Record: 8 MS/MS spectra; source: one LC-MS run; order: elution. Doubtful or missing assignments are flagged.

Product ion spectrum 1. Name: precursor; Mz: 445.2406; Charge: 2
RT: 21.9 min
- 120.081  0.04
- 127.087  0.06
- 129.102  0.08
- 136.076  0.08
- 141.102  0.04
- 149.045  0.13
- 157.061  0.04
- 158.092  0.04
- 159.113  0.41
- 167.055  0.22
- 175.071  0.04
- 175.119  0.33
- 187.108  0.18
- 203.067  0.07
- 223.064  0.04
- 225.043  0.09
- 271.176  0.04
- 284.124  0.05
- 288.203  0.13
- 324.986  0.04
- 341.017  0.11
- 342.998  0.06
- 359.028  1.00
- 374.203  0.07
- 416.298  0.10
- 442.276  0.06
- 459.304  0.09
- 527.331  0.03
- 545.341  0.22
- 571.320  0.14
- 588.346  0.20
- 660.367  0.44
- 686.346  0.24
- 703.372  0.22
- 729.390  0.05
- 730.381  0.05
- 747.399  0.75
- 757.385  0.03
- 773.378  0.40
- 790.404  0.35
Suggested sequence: VSDEK[+43.0058]IR (90%)
Chemical formula: C36H64N12O14
Error: +0.2 ppm
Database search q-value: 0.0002
Protein match: Ribosomal protein L9 (PTSG_09696, F2UNS5)
Residues: 76-82
Taxon: Salpingoeca rosetta
Peak annotations: {"175.119": "y1", "288.203": "y2", "459.304": "y3", "588.346": "y4", "703.372": "y5", "790.404": "y6", "187.108": "b2", "158.092": "y1-NH3", "271.176": "y2-NH3", "442.276": "y3-NH3", "571.320": "y4-NH3", "686.346": "y5-NH3", "773.378": "y6-NH3", "284.124": "b3-H2O", "159.113": "a2", "175.071": "int(SD-CO)", "203.067": "int(SD)"}

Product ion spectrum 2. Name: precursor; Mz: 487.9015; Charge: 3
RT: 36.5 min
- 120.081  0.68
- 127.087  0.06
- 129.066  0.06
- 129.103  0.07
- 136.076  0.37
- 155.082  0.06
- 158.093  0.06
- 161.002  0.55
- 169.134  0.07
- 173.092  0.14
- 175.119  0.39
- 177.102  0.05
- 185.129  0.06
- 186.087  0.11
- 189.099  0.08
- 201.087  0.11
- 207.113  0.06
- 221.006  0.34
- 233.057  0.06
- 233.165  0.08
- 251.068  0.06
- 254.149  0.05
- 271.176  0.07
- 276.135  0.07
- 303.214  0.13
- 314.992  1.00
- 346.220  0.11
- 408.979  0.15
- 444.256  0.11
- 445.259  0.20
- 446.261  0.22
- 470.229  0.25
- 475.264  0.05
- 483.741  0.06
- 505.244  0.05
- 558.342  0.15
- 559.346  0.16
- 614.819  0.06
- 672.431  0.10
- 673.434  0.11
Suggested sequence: unknown

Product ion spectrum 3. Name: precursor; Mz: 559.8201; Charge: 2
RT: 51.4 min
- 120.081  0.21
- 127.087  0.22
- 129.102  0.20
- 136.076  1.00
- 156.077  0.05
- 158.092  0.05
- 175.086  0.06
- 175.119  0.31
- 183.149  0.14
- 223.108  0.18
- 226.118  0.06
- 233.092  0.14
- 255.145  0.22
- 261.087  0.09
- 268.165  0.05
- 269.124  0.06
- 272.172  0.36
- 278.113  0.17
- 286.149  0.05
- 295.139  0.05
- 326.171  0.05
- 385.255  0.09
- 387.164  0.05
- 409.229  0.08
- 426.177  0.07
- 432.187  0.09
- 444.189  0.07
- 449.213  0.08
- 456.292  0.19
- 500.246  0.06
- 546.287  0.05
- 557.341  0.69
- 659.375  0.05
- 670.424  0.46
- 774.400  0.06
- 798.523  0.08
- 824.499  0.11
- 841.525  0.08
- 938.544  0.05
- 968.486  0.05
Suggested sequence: YNK[+43.0058]LTALPR (90%)
Chemical formula: C50H83N15O14
Error: +1.1 ppm
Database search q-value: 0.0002
Protein match: Leucine rich repeat containing protein 40 (PTSG_05567, F2UBK6)
Residues: 234-242
Taxon: Salpingoeca rosetta
Peak annotations: {"175.119": "y1", "272.172": "y2", "385.255": "y3", "456.292": "y4", "557.341": "y5", "670.424": "y6", "841.525": "y7", "278.113": "b2", "449.213": "b3", "158.092": "y1-NH3", "255.145": "y2-NH3", "824.499": "y7-NH3", "938.544": "y8-NH3", "261.087": "b2-NH3", "432.187": "b3-NH3", "286.149": "int(NK[+43.0058])", "136.076": "Y immonium"}

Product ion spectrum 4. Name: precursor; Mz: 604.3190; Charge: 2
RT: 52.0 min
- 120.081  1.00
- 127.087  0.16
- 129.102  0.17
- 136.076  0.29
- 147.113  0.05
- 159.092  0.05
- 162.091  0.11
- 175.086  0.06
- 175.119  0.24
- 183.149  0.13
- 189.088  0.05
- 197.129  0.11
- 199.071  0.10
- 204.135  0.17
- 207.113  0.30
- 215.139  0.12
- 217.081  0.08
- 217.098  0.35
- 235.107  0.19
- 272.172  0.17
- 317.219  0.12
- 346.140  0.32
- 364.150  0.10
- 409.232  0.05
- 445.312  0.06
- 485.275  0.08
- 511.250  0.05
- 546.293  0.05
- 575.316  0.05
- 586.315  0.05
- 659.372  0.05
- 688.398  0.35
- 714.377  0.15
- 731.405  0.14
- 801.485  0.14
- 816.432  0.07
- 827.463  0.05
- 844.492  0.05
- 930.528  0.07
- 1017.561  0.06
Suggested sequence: FSELGADK[+43.0058]LGK (55%)
Peak annotations: {"147.113": "y1", "204.135": "y2", "317.219": "y3", "731.405": "y7", "844.492": "y8", "235.107": "b2", "364.150": "b3", "129.102": "y1-H2O", "586.315": "y5-NH3", "714.377": "y7-NH3", "827.463": "y8-NH3", "217.098": "b2-H2O", "346.140": "b3-H2O", "207.113": "a2", "189.088": "int(SE-CO)", "199.071": "int(SE-H2O)", "217.081": "int(SE)", "120.081": "F immonium"}

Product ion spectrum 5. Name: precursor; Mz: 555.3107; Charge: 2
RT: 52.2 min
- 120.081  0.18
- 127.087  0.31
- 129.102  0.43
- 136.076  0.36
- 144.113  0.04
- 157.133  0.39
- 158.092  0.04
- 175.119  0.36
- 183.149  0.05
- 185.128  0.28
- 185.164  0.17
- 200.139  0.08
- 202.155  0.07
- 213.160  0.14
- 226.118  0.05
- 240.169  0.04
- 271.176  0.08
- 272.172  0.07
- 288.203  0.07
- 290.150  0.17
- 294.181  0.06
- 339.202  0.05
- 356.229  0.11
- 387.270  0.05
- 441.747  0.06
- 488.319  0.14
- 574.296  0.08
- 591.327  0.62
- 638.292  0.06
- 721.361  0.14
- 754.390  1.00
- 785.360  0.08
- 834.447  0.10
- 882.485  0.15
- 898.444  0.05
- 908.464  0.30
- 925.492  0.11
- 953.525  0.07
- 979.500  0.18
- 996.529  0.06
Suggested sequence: LAK[+43.0058]YCTVIR (40%)
Peak annotations: {"175.119": "y1", "288.203": "y2", "387.270": "y3", "488.319": "y4", "591.327": "y5", "754.390": "y6", "925.492": "y7", "996.529": "y8", "185.128": "b2", "356.229": "b3", "158.092": "y1-NH3", "271.176": "y2-NH3", "574.296": "y5-NH3", "908.464": "y7-NH3", "979.500": "y8-NH3", "339.202": "b3-NH3", "157.133": "a2", "185.164": "int(VI-CO)", "213.160": "int(VI)", "136.076": "Y immonium"}

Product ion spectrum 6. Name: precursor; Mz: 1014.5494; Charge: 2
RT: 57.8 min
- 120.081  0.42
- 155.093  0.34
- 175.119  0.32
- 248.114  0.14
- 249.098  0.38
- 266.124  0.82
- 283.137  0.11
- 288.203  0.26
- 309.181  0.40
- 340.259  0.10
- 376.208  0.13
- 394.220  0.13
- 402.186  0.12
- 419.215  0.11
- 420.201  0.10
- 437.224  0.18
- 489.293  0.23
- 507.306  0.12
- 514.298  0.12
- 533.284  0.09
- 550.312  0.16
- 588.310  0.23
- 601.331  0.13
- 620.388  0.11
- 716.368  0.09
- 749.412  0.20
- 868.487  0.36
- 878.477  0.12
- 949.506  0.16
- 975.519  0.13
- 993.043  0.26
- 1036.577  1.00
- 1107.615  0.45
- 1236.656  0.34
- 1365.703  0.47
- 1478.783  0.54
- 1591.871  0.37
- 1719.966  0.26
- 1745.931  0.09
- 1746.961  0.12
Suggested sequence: HQK[+43.0058]IIEEAPAPGLSPELR (90%)
Chemical formula: C89H146N26O28
Error: +2.1 ppm
Protein match: 3-methylcrotonyl CoA carboxylase (PTSG_07327, F2UJ36)
Residues: 192-209
Taxon: Salpingoeca rosetta
Peak annotations: {"175.119": "y1", "288.203": "y2", "514.298": "y4", "601.331": "y5", "868.487": "y8", "1036.577": "y10", "1107.615": "y11", "1236.656": "y12", "1365.703": "y13", "1478.783": "y14", "1591.871": "y15", "266.124": "b2", "437.224": "b3", "550.312": "b4", "1745.931": "y16-NH3", "248.114": "b2-H2O", "249.098": "b2-NH3", "419.215": "b3-H2O", "420.201": "b3-NH3", "533.284": "b4-NH3"}

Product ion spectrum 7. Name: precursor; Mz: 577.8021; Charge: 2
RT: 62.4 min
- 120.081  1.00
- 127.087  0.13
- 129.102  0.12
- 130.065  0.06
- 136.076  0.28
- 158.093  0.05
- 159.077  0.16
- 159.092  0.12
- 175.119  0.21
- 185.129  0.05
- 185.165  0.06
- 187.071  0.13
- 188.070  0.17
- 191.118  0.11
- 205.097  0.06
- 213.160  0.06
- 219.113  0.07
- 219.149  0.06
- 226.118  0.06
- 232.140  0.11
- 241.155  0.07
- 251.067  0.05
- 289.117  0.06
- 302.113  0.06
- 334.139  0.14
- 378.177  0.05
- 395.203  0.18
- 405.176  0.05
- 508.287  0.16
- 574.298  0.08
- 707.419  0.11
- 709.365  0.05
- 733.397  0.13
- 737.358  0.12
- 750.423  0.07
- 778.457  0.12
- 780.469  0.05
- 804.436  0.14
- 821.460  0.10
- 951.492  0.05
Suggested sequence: DAFAK[+43.0058]ALYGR (85%)
Chemical formula: C52H79N15O15
Error: +1.4 ppm
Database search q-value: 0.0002
Protein match: Myosin (PTSG_03041, F2U432)
Residues: 336-345
Taxon: Salpingoeca rosetta
Peak annotations: {"175.119": "y1", "232.140": "y2", "395.203": "y3", "508.287": "y4", "750.423": "y6", "821.460": "y7", "187.071": "b2", "334.139": "b3", "405.176": "b4", "158.093": "y1-NH3", "378.177": "y3-NH3", "733.397": "y6-NH3", "804.436": "y7-NH3", "159.077": "a2", "185.129": "int(AL)", "191.118": "int(AF-CO)", "219.113": "int(AF)", "120.081": "F immonium", "136.076": "Y immonium"}

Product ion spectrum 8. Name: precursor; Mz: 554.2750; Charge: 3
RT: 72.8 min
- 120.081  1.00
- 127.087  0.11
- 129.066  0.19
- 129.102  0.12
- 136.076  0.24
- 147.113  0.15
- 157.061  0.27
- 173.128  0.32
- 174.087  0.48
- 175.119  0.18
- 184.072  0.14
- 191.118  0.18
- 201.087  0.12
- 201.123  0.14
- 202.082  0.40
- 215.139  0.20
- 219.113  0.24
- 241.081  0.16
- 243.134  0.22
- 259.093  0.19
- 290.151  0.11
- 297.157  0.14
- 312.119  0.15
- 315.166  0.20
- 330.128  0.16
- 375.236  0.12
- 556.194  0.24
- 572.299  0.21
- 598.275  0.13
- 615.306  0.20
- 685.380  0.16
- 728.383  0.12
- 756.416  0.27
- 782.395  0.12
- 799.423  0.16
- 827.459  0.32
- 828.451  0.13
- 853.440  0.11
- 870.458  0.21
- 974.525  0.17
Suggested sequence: NSLEEAFAAICHGK[+43.0058]K (40%)
Peak annotations: {"147.113": "y1", "375.236": "y3", "615.306": "y5", "728.383": "y6", "799.423": "y7", "870.458": "y8", "202.082": "b2", "315.166": "b3", "129.102": "y1-H2O", "598.275": "y5-NH3", "782.395": "y7-NH3", "853.440": "y8-NH3", "184.072": "b2-H2O", "297.157": "b3-H2O", "174.087": "a2", "173.128": "int(SL-CO)", "191.118": "int(AF-CO)", "201.087": "int(EA)", "201.123": "int(SL)", "215.139": "int(LE-CO)", "219.113": "int(AF)", "241.081": "int(EE-H2O)", "243.134": "int(LE)", "259.093": "int(EE)", "290.151": "int(AFA)", "312.119": "int(EEA-H2O)", "330.128": "int(EEA)", "120.081": "F immonium"}

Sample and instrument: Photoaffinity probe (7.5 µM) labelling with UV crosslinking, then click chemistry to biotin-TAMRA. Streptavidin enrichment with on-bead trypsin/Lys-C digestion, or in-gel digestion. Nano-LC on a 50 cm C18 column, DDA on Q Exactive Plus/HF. Digestion was done with trypsin.